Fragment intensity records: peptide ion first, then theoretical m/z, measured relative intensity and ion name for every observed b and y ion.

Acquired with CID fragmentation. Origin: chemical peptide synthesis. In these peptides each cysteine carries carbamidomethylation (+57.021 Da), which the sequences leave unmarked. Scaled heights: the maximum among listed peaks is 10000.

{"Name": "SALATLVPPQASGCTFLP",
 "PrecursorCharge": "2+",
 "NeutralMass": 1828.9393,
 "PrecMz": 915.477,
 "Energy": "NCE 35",
 "peakList": {"272.160": [20, "b3"], "343.198": [98, "b4"], "376.223": [15, "y3"], "444.245": [43, "b5"], "477.271": [14, "y4"], "557.329": [487, "b6"], "637.301": [41, "y5"], "656.398": [4321, "b7"], "694.323": [49, "y6"], "753.451": [37, "b8"], "781.355": [137, "y7"], "850.503": [107, "b9"], "852.392": [129, "y8"], "978.562": [170, "b10"], "1049.599": [108, "b11"], "1077.503": [55, "y10"], "1136.631": [67, "b12"], "1174.556": [10000, "y11"], "1193.652": [6, "b13"], "1273.625": [152, "y12"], "1353.683": [34, "b14"], "1386.709": [65, "y13"], "1454.731": [7, "b15"], "1487.756": [247, "y14"], "1558.793": [34, "y15"], "1601.799": [311, "b16"], "1714.883": [106, "b17"]}}

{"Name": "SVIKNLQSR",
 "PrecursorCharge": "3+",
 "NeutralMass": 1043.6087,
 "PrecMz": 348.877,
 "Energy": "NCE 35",
 "peakList": {"131.579": [1, "y2^2+"], "175.119": [77, "y1"], "187.108": [1197, "b2"], "195.608": [10, "y3^2+"], "214.647": [5, "b4^2+"], "252.150": [32, "y4^2+"], "262.151": [94, "y2"], "271.668": [19, "b5^2+"], "300.192": [59, "b3"], "309.172": [12, "y5^2+"], "328.211": [50, "b6^2+"], "373.219": [391, "y6^2+"], "390.210": [92, "y3"], "392.240": [86, "b7^2+"], "428.287": [10, "b4"], "429.761": [10000, "y7^2+"], "435.756": [16, "b8^2+"], "479.296": [57, "y8^2+"], "542.330": [21, "b5"], "617.337": [50, "y5"], "655.414": [10, "b6"], "745.432": [2, "y6"]}}

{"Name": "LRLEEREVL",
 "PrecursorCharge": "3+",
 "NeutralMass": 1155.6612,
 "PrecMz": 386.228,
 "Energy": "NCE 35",
 "peakList": {"132.102": [820, "y1"], "231.170": [99, "y2"], "256.663": [186, "b4^2+"], "258.661": [13, "y4^2+"], "270.192": [143, "b2"], "321.184": [56, "b5^2+"], "323.182": [19, "y5^2+"], "360.213": [66, "y3"], "383.277": [1, "b3"], "387.703": [1, "y6^2+"], "513.291": [10000, "b8^2+"], "516.314": [118, "y4"], "522.296": [123, "y8^2+"], "641.362": [47, "b5"], "645.357": [119, "y5"], "774.399": [3, "y6"], "797.463": [1, "b6"], "887.483": [1, "y7"], "926.505": [1, "b7"]}}

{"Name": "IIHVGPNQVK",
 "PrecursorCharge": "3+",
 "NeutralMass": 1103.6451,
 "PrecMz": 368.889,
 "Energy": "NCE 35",
 "peakList": {"123.594": [7, "y2^2+"], "147.113": [1984, "y1"], "182.621": [229, "b3^2+"], "187.624": [78, "y3^2+"], "227.175": [1701, "b2"], "244.645": [56, "y4^2+"], "246.181": [1251, "y2"], "293.171": [292, "y5^2+"], "309.192": [633, "b6^2+"], "321.682": [6071, "y6^2+"], "364.234": [12, "b3"], "371.216": [702, "y7^2+"], "374.240": [2816, "y3"], "430.243": [3794, "b8^2+"], "463.303": [2035, "b4"], "479.777": [905, "b9^2+"], "488.283": [10000, "y4"], "520.324": [6864, "b5"], "585.336": [8366, "y5"], "617.377": [100, "b6"], "642.357": [8112, "y6"], "731.420": [388, "b7"], "741.425": [6663, "y7"], "859.478": [772, "b8"], "878.484": [26, "y8"]}}

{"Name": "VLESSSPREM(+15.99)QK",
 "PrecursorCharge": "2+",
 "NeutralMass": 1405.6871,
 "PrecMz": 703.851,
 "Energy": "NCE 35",
 "peakList": {"213.160": [1159, "b2"], "275.171": [239, "y2"], "342.202": [924, "b3"], "402.705": [203, "y6^2+"], "422.207": [1204, "y3"], "428.730": [269, "b8^2+"], "429.234": [735, "b4"], "446.221": [379, "y7^2+"], "489.737": [945, "y8^2+"], "493.251": [142, "b9^2+"], "516.266": [353, "b5"], "533.253": [8916, "y9^2+"], "551.249": [501, "y4"], "597.775": [10000, "y10^2+"], "603.298": [362, "b6"], "630.798": [417, "b11^2+"], "654.317": [4614, "y11^2+"], "707.350": [27, "y5"], "804.403": [7065, "y6"], "856.452": [974, "b8"], "891.435": [4546, "y7"], "978.467": [3074, "y8"], "985.495": [2576, "b9"], "1065.499": [4163, "y9"], "1132.530": [1230, "b10"], "1194.542": [3550, "y10"], "1260.589": [1526, "b11"], "1307.626": [79, "y11"]}}

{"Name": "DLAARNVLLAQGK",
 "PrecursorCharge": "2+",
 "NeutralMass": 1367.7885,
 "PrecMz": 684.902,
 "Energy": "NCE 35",
 "peakList": {"204.134": [676, "y2"], "229.118": [216, "b2"], "300.155": [160, "b3"], "315.203": [1216, "y6^2+"], "321.172": [21, "b6^2+"], "332.193": [919, "y3"], "370.706": [225, "b7^2+"], "371.193": [90, "b4"], "403.230": [3027, "y4"], "427.248": [430, "b8^2+"], "483.790": [522, "b9^2+"], "499.809": [230, "y9^2+"], "516.314": [2094, "y5"], "519.309": [213, "b10^2+"], "527.294": [509, "b5"], "535.327": [303, "y10^2+"], "570.846": [1058, "y11^2+"], "583.338": [63, "b11^2+"], "611.849": [589, "b12^2+"], "627.388": [10000, "y12^2+"], "629.398": [1366, "y6"], "641.337": [536, "b6"], "728.466": [270, "y7"], "740.405": [1504, "b7"], "842.509": [496, "y8"], "853.489": [4509, "b8"], "966.573": [6851, "b9"], "998.611": [194, "y9"], "1037.610": [5225, "b10"], "1069.648": [234, "y10"], "1140.685": [219, "y11"], "1165.669": [4202, "b11"], "1222.690": [1350, "b12"]}}

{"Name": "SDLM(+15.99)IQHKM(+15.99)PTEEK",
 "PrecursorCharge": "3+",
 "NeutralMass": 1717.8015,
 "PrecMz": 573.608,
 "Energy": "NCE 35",
 "peakList": {"203.066": [781, "b2"], "203.103": [781, "y3^2+"], "253.626": [35, "y4^2+"], "276.155": [3303, "y2"], "302.153": [267, "y5^2+"], "316.150": [1454, "b3"], "375.671": [386, "y6^2+"], "405.198": [264, "y3"], "421.197": [98, "b7^2+"], "439.718": [1464, "y7^2+"], "463.186": [1820, "b4"], "485.245": [3408, "b8^2+"], "508.247": [3105, "y8^2+"], "558.762": [1621, "b9^2+"], "576.270": [52, "b5"], "603.298": [2937, "y5"], "607.289": [284, "b10^2+"], "628.819": [3999, "y10^2+"], "657.813": [257, "b11^2+"], "702.336": [5923, "y11^2+"], "704.328": [1016, "b6"], "722.334": [10000, "b12^2+"], "750.334": [1396, "y6"], "758.879": [6636, "y12^2+"], "786.855": [1536, "b13^2+"], "816.392": [938, "y13^2+"], "841.387": [470, "b7"], "878.429": [301, "y7"], "969.482": [656, "b8"], "1015.488": [160, "y8"], "1116.518": [92, "b9"]}}

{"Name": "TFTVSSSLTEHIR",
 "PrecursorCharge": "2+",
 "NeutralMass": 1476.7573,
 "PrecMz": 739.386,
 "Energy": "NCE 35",
 "peakList": {"249.123": [618, "b2"], "288.203": [710, "y2"], "350.171": [890, "b3"], "425.262": [1698, "y3"], "428.238": [98, "y7^2+"], "449.239": [206, "b4"], "515.270": [1260, "y9^2+"], "536.271": [332, "b5"], "554.305": [1953, "y4"], "564.804": [1323, "y10^2+"], "615.328": [5850, "y11^2+"], "623.304": [164, "b6"], "652.330": [705, "b12^2+"], "655.352": [4189, "y5"], "688.862": [585, "y12^2+"], "710.336": [213, "b7"], "768.436": [2152, "y6"], "823.420": [178, "b8"], "855.468": [3154, "y7"], "924.467": [521, "b9"], "942.500": [4500, "y8"], "1029.532": [10000, "y9"], "1053.510": [202, "b10"], "1128.601": [2310, "y10"], "1190.569": [978, "b11"], "1229.648": [2142, "y11"], "1303.653": [1465, "b12"], "1376.717": [51, "y12"]}}

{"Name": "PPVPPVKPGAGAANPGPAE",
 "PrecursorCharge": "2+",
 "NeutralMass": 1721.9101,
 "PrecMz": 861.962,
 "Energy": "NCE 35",
 "peakList": {"294.181": [481, "b3"], "316.150": [860, "y3"], "373.172": [340, "y4"], "391.234": [127, "b4"], "435.266": [7, "b9^2+"], "470.225": [6992, "y5"], "488.287": [41, "b5"], "499.295": [9, "b11^2+"], "534.814": [15, "b12^2+"], "570.332": [305, "b13^2+"], "584.267": [721, "y6"], "587.355": [437, "b6"], "627.354": [288, "b14^2+"], "655.305": [80, "y7"], "666.849": [66, "y15^2+"], "675.880": [611, "b15^2+"], "704.391": [1470, "b16^2+"], "715.375": [2922, "y16^2+"], "715.450": [2922, "b7"], "726.342": [47, "y8"], "752.917": [243, "b17^2+"], "764.910": [375, "y17^2+"], "783.363": [209, "y9"], "788.436": [1786, "b18^2+"], "812.503": [226, "b8"], "813.436": [217, "y18^2+"], "854.400": [57, "y10"], "869.524": [77, "b9"], "911.422": [60, "y11"], "940.561": [307, "b10"], "997.583": [154, "b11"], "1008.474": [1179, "y12"], "1068.620": [418, "b12"], "1136.569": [269, "y13"], "1139.657": [1586, "b13"], "1235.638": [206, "y14"], "1253.700": [10000, "b14"], "1332.691": [261, "y15"], "1350.753": [53, "b15"], "1407.774": [653, "b16"], "1429.743": [1455, "y16"], "1528.812": [95, "y17"], "1575.864": [13, "b18"], "1625.865": [43, "y18"]}}

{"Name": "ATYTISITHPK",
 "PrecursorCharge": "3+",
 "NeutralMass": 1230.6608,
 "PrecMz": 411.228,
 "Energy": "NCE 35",
 "peakList": {"147.113": [74, "y1"], "173.092": [1208, "b2"], "191.116": [18, "y3^2+"], "241.640": [175, "y4^2+"], "244.166": [380, "y2"], "298.182": [357, "y5^2+"], "336.155": [30, "b3"], "341.698": [811, "y6^2+"], "381.224": [260, "y3"], "398.240": [539, "y7^2+"], "437.203": [193, "b4"], "448.764": [897, "y8^2+"], "482.272": [904, "y4"], "494.759": [69, "b9^2+"], "530.295": [10000, "y9^2+"], "543.285": [153, "b10^2+"], "550.287": [73, "b5"], "580.819": [2048, "y10^2+"], "595.356": [415, "y5"], "637.319": [101, "b6"], "682.388": [587, "y6"], "750.403": [13, "b7"], "795.472": [160, "y7"], "896.520": [33, "y8"]}}

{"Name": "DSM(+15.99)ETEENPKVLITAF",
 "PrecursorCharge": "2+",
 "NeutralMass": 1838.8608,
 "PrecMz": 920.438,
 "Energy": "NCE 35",
 "peakList": {"338.171": [828, "y3"], "350.102": [63, "b3"], "451.255": [497, "y4"], "479.144": [276, "b4"], "564.339": [375, "y5"], "566.324": [62, "y10^2+"], "580.192": [462, "b5"], "589.237": [109, "b10^2+"], "663.408": [246, "y6"], "681.369": [247, "y12^2+"], "695.314": [435, "b12^2+"], "709.234": [558, "b6"], "751.856": [1794, "b13^2+"], "791.503": [419, "y7"], "802.380": [4941, "b14^2+"], "837.898": [10000, "b15^2+"], "838.277": [10000, "b7"], "862.924": [623, "y15^2+"], "888.555": [3696, "y8"], "952.320": [1076, "b8"], "1002.598": [1403, "y9"], "1049.373": [318, "b9"], "1131.641": [706, "y10"], "1177.468": [179, "b10"], "1260.683": [477, "y11"], "1276.536": [713, "b11"], "1361.731": [340, "y12"], "1389.620": [1285, "b12"], "1490.774": [147, "y13"], "1502.704": [3071, "b13"], "1603.752": [177, "b14"], "1674.789": [21, "b15"]}}